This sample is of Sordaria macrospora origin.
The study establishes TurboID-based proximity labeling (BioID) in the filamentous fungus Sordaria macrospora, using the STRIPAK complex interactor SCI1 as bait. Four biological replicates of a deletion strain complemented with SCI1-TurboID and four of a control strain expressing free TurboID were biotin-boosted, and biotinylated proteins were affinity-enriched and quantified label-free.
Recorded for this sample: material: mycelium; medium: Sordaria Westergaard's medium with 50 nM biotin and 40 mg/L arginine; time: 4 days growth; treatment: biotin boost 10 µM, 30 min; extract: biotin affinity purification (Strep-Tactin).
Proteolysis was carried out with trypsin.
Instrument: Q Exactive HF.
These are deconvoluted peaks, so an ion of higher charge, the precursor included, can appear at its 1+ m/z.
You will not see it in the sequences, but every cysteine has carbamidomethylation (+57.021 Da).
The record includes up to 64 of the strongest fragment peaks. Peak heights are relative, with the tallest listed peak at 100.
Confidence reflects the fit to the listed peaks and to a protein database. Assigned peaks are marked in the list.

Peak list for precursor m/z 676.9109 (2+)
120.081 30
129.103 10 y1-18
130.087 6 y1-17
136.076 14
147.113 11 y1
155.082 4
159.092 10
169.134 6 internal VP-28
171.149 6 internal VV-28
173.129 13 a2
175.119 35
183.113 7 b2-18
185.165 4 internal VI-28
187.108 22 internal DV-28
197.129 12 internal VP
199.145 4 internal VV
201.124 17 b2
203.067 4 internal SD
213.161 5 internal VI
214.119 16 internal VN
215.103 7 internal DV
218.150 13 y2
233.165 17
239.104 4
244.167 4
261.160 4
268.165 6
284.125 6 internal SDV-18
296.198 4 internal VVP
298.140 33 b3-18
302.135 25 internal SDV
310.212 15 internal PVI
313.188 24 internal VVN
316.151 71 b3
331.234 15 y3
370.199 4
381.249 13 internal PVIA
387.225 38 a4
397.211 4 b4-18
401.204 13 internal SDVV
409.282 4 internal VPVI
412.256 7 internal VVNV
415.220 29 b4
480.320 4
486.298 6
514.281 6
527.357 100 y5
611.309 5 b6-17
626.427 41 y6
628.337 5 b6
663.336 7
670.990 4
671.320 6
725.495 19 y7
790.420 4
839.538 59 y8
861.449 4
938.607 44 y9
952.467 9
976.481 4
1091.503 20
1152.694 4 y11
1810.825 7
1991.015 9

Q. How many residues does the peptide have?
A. 13 residues.

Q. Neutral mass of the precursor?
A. In daltons, 1351.807, from (m/z − 1.00728) × 2.

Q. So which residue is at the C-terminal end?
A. Residue: lysine (K).

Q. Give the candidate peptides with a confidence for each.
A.
#1 LSDVVNVVPVIAK | very strong, 99%

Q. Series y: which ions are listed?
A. y1, y2, y3, y5, y6, y7, y8, y9 and y11.